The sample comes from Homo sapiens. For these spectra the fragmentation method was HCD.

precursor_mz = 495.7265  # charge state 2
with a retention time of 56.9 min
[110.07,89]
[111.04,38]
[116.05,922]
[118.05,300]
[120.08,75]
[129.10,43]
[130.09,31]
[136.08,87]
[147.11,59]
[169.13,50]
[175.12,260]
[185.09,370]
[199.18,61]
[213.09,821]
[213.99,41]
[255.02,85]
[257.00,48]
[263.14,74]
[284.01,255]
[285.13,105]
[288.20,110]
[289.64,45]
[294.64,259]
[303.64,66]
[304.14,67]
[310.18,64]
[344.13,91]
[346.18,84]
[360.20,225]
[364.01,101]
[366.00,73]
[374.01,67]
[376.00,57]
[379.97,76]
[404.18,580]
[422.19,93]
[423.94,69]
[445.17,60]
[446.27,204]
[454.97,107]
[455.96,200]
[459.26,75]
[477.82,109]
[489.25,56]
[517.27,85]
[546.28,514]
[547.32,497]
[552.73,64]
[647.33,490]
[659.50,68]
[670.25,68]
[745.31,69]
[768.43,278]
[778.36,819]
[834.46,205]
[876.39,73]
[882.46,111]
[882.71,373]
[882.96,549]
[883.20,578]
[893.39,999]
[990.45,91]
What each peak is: 175.12 [y1 +R]; 360.20 [y3 +GQ]; 546.28 [y4 +W]; 647.33 [y5 +T]; 778.36 [y6 +M]; 893.39 [y7 +D]; 213.09 [b2 +PD]; 344.13 [b3 +M]; 445.17 [b4 +T]; 185.09 [a2]; 990.45 [prec]
Putative peptide: PDMTWGQR (secure, 99%)
Mods: none
Formula: C42H63N13O13S
Mass error: -0.5 ppm
Explained intensity: 37%
Protein: Malonate--CoA ligase ACSF3, mitochondrial (ACSF3, Q4G176)
Position in protein: 508-515
Residues whose order the peaks leave open: G6-Q7